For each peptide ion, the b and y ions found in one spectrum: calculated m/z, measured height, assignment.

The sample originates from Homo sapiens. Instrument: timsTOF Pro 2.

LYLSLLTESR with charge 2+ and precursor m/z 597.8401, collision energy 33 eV
(262.151 65.5) "y2"
(390.239 45.2) "b3"
(492.241 52.4) "y4"
(605.325 100.0) "y5"
(718.409 56.0) "y6"
(805.441 71.4) "y7"
(918.525 27.4) "y8"
(1081.589 25.0) "y9"

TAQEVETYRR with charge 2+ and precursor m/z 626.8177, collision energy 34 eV
(301.151 75.9) "b3"
(331.220 14.5) "y2"
(430.193 38.0) "b4"
(494.283 35.5) "y3"
(529.262 51.2) "b5"
(595.331 100.0) "y4"
(658.304 15.1) "b6"
(724.374 32.5) "y5"
(759.352 19.9) "b7"
(823.442 30.1) "y6"
(922.415 6.6) "b8"
(952.485 51.8) "y7"
(1078.516 35.5) "b9"
(1080.543 44.0) "y8"
(1151.580 6.0) "y9"

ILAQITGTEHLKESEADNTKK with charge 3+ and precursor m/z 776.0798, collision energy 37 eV
(298.213 45.9) "b3"
(426.271 100.0) "b4"
(490.298 57.7) "y4"
(539.355 27.1) "b5"
(640.403 40.0) "b6"
(676.362 70.6) "y6"
(717.901 69.4) "b13²⁺"
(843.918 24.7) "y15²⁺"
(892.437 54.1) "y8"
(894.442 83.5) "y16²⁺"
(927.515 24.7) "b9"
(950.984 49.4) "y17²⁺"
(1015.013 87.1) "y18²⁺"
(1050.532 52.9) "y19²⁺"
(1064.573 12.9) "b10"
(1107.074 27.1) "y20²⁺"
(1262.659 16.5) "y11"

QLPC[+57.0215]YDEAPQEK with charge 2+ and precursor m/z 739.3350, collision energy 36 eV
(501.267 71.4) "y4"
(572.304 100.0) "y5"
(701.346 13.1) "y6"
(816.373 11.9) "y7"
(979.437 31.0) "y8"
(1139.467 11.9) "y9"
(1236.520 32.2) "y10"

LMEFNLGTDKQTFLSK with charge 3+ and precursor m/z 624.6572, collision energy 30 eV
(234.145 63.4) "y2"
(374.174 17.2) "b3"
(426.253 18.7) "y7²⁺"
(494.297 8.2) "y4"
(534.290 42.5) "y9²⁺"
(562.801 18.7) "y10²⁺"
(595.345 64.9) "y5"
(619.343 35.1) "y11²⁺"
(676.364 38.8) "y12²⁺"
(723.404 7.5) "y6"
(749.899 41.0) "y13²⁺"
(814.420 100.0) "y14²⁺"
(851.499 50.0) "y7"
(879.940 20.9) "y15²⁺"
(966.525 7.5) "y8"
(1067.573 17.9) "y9"
(1124.595 38.8) "y10"
(1237.679 38.1) "y11"
(1277.620 38.8) "b11"
(1351.722 33.6) "y12"

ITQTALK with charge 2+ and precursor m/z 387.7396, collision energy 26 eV
(147.113 19.2) "y1"
(260.197 44.9) "y2"
(343.198 17.7) "b3"
(444.245 32.8) "b4"
(515.282 23.7) "b5"
(560.340 52.5) "y5"
(628.366 21.2) "b6"
(661.388 100.0) "y6"

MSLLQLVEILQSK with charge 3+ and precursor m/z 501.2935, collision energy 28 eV
(332.164 71.0) "b3"
(362.203 64.5) "y3"
(445.248 43.4) "b4"
(475.287 39.5) "y4"
(573.307 51.3) "b5"
(588.372 100.0) "y5"
(686.391 17.1) "b6"
(717.414 29.0) "y6"

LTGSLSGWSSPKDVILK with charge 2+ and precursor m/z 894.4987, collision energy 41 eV
(215.139 80.6) "b2"
(260.197 76.4) "y2"
(272.160 62.5) "b3"
(359.193 80.6) "b4"
(373.281 59.7) "y3"
(472.277 13.9) "b5"
(472.349 83.3) "y4"
(559.309 75.0) "b6"
(587.376 52.8) "y5"
(616.330 30.6) "b7"
(802.409 100.0) "b8"
(812.524 81.9) "y7"
(889.441 41.7) "b9"
(899.556 65.3) "y8"
(976.473 93.1) "b10"
(986.588 73.6) "y9"
(1172.667 68.1) "y10"
(1229.689 56.9) "y11"
(1316.648 80.6) "b13"
(1316.721 95.8) "y12"
(1528.801 43.1) "b15"

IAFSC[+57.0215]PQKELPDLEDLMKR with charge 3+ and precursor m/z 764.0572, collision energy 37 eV
(303.214 23.7) "y2"
(331.686 43.2) "y5²⁺"
(332.197 18.6) "b3"
(396.208 51.7) "y6²⁺"
(419.229 22.9) "b4"
(434.254 19.5) "y3"
(452.750 81.3) "y7²⁺"
(531.258 43.2) "b9²⁺"
(547.338 81.3) "y4"
(558.790 68.7) "y9²⁺"
(579.260 10.2) "b5"
(615.332 28.8) "y10²⁺"
(662.365 33.1) "y5"
(676.312 38.1) "b6"
(750.382 9.3) "b13²⁺"
(791.408 100.0) "y6"
(814.903 36.5) "b14²⁺"
(856.456 50.0) "y14²⁺"
(872.417 49.1) "b15²⁺"
(904.492 53.4) "y7"
(932.466 21.2) "b8"
(936.471 33.1) "y15²⁺"
(979.987 16.9) "y16²⁺"
(1019.519 55.1) "y8"
(1053.522 35.6) "y17²⁺"
(1061.508 18.6) "b9"
(1089.040 17.8) "y18²⁺"
(1116.572 57.6) "y9"
(1174.593 72.9) "b10"
(1229.656 30.5) "y10"
(1358.698 10.2) "y11"

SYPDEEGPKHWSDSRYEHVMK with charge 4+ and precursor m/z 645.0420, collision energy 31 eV
(514.281 32.0) "y4"
(525.263 100.0) "y8²⁺"
(719.333 42.7) "y11²⁺"
(928.947 10.7) "y15²⁺"
(1574.717 28.1) "y12"